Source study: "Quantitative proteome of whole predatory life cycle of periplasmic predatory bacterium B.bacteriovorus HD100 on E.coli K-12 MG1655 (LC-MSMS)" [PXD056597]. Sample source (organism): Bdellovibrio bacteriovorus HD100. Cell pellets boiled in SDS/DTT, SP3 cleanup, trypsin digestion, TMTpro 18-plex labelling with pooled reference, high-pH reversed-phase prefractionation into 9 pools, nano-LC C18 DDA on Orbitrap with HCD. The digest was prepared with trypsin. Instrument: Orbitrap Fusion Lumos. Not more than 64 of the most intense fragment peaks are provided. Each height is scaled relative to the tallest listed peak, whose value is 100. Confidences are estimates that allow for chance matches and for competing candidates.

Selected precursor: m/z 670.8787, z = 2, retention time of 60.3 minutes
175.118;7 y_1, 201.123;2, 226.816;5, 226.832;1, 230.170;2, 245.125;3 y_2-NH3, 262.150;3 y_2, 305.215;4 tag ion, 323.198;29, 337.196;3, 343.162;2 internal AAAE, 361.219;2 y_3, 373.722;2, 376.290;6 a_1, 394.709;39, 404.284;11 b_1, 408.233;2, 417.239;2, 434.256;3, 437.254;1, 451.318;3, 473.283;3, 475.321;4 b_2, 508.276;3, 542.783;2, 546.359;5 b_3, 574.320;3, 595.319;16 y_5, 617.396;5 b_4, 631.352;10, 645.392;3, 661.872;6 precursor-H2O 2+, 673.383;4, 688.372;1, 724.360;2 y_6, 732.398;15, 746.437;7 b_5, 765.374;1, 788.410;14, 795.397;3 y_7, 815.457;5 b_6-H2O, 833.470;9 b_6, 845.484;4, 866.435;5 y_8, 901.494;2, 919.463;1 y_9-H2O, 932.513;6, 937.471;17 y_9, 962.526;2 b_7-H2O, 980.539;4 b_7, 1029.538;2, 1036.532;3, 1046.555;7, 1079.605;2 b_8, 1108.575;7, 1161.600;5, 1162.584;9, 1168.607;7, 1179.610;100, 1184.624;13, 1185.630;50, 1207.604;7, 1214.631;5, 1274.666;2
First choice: [TMTpro]-VAAAESFVSR
How sure: 99%
Modifications: a TMTpro tag on the N-terminus | Elemental formula: C53[13C]7H98N14[15N]2O18 | Mass error: +0.6 ppm | Matched intensity: 25% | Protein's organism: Bdellovibrio bacteriovorus | Neutral mass: 1339.743 Da